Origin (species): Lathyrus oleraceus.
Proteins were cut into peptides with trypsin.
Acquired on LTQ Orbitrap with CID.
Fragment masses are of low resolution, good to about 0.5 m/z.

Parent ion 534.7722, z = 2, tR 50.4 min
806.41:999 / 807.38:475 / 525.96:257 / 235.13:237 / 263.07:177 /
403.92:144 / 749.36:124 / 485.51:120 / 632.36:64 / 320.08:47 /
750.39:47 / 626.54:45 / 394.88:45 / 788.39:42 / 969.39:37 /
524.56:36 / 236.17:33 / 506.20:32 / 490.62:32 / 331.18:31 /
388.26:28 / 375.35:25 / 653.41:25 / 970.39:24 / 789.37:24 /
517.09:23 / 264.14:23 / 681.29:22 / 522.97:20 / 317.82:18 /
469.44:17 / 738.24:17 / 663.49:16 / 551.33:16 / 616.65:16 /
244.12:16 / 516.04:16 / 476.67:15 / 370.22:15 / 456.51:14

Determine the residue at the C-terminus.
Lysine, written K.

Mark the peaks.
* 235.13 = a2
* 244.12 = y2
* 263.07 = b2
* 320.08 = b3
* 331.18 = y3
* 375.35 = y7++
* 388.26 = y4
* 403.92 = y8++
* 485.51 = y9++
* 525.96 = parent-H2O++
* 681.29 = b6
* 749.36 = y7
* 750.39 = y7 isotope
* 788.39 = y8-H2O
* 806.41 = y8
* 807.38 = y8 isotope
* 969.39 = y9
* 970.39 = y9 isotope

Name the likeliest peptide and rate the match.
1. VYGPTYGSPK (near certain, 99%)

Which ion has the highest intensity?
Peak m/z 806.41 -> y8: the last 8 residues (GPTYGSPK), charge 1+.

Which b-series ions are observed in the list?
b2, b3 and b6.